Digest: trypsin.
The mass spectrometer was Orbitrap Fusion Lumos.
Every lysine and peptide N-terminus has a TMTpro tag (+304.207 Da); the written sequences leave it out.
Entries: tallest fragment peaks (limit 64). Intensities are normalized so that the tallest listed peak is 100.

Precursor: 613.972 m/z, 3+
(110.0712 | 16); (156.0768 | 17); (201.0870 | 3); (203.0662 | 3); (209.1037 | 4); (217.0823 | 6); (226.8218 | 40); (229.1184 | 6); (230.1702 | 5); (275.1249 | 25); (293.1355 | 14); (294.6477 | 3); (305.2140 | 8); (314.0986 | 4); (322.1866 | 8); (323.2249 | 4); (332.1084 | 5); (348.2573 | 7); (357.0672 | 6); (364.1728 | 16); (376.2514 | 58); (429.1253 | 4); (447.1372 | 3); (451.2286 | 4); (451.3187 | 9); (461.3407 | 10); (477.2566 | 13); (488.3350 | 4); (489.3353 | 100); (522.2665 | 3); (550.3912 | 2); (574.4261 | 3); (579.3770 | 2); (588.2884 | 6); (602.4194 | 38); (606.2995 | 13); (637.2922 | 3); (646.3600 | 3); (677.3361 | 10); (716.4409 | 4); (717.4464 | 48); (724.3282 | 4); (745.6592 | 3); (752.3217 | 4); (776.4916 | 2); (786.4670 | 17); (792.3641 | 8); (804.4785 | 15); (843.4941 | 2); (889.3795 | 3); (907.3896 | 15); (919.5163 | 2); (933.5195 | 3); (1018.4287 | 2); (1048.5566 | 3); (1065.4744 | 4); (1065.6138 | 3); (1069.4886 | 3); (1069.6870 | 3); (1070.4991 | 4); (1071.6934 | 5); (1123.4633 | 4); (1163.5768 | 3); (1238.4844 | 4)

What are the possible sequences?
AILDSEDDAELAHH (firm, 99%)

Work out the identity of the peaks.
ion	m/z
b(2)	489.34
b(1)	376.25
b(4)	717.45
b(3)	602.42
y(2)-18	275.12
y(1)	156.08
b(5)-18	786.47
y(3)	364.17
imm(H)	110.07
y(8)	907.39
b(5)	804.48
y(2)	293.14
y(5)	606.30
y(4)	477.26
y(6)	677.34
a(2)	461.34
int. LAH	322.19
whole tag	305.21
y(7)	792.36
a(1)	348.26
int. LD	229.12
int. SE	217.08
y(5)-18	588.29
int. DSE	332.11
int. ELAH	451.23
int. AH	209.10
y(10)	1123.46
y(11)	1238.48
int. DSE-18	314.10
int. DS	203.07
y(8)-18	889.38
int. AE	201.09
b(6)	933.52
b(8)	1163.58
a(3)	574.43
y(5)-18^2	294.65
int. DSED	447.14
b(7)	1048.56
y(9)-18	1018.43

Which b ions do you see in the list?
b1, b2, b3, b4, b5, b6, b7 and b8.

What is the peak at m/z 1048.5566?
The ion b(7) gives the peak at m/z 1048.5566; it corresponds to the first 7 residues (AILDSED), charge 1+.